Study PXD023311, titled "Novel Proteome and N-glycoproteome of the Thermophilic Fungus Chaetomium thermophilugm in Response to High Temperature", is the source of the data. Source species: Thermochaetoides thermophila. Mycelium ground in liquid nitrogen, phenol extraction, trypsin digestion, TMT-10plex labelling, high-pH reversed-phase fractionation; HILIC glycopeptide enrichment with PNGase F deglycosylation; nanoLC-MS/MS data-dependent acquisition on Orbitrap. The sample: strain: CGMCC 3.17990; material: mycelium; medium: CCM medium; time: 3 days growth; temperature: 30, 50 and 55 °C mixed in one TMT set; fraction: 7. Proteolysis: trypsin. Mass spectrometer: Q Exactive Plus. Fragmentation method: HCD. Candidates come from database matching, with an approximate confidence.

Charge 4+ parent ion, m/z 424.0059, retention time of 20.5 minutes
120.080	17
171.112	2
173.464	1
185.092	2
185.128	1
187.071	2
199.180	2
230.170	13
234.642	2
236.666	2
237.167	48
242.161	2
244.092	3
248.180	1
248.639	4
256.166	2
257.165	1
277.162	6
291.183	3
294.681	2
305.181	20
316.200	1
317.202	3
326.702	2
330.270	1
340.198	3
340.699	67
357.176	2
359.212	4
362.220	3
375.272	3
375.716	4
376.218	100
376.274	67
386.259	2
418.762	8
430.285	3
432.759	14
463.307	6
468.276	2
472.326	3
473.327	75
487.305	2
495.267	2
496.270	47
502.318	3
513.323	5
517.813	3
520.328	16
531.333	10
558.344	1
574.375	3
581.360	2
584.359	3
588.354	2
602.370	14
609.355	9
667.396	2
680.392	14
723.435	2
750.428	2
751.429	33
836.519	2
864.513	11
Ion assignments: 376.218 b5²⁺, 473.327 y2, 376.274 y1, 340.699 b4²⁺, 237.167 y2²⁺, 496.270 b2, 751.429 b5, 305.181 b3²⁺, 432.759 b6²⁺, 680.392 b4, 230.170 tag ion, 864.513 b6, 609.355 b3, 248.639 b2²⁺, 359.212 b1, 244.092 internal-GAD, 517.813 b8²⁺, 468.276 a2, 187.071 internal-AD, 581.360 a3, 357.176 internal-IGAD, 723.435 a5, 171.112 internal-IG, 588.354 y3, 294.681 y3²⁺, 836.519 a6, 256.166 internal-IAA, 185.128 internal-IA
Interpretation: (+229.16)-EHIAALIGADPK(+229.16) (prob. 99%)
PTMs: a TMT 6/10/11-plex tag on the N-terminus and a TMT 6/10/11-plex tag on K12; Formula: C71[13C]8H131N17[15N]2O21; Monoisotopic mass: 1691.9976 Da; Bonds covered: 10 of 11; Precursor neutral mass: 1691.994 Da; Order not shown by the fragments: I7-G8